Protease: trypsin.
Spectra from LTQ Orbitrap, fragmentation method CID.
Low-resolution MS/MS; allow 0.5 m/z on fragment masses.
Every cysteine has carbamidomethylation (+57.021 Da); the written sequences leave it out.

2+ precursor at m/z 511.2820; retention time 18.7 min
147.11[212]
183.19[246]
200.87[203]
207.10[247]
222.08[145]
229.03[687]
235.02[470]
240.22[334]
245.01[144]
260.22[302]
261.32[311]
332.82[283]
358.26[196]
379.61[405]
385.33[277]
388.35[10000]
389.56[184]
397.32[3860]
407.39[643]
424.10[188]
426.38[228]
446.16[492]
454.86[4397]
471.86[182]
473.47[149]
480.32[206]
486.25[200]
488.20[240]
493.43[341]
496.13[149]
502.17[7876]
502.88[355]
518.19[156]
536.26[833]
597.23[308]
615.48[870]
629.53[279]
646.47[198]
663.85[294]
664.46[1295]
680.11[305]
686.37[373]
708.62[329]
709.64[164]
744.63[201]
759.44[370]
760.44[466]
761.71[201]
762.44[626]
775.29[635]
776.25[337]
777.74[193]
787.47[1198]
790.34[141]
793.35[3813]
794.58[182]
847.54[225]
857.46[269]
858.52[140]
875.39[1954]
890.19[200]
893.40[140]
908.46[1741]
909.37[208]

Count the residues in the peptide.
Residue count: 8.

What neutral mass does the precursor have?
Neutral mass = 2 × (m/z − 1.00728) = 1020.549 Da.

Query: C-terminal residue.
Lysine [K].

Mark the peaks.
147.11 -> y1, 260.22 -> y2, 407.39 -> y3, 536.26 -> y4, 664.46 -> y5, 332.82 -> y5^2, 793.35 -> y6, 397.32 -> y6^2, 908.46 -> y7, 454.86 -> y7^2, 229.03 -> b2, 486.25 -> b4, 615.48 -> b5, 762.44 -> b6, 875.39 -> b7, 388.35 -> y6-H2O^2, 597.23 -> b5-H2O, 857.46 -> b7-H2O, 502.17 -> precursor-H2O^2, 909.37 -> y7 iso1

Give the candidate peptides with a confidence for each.
1. IDEKEFIK 0.99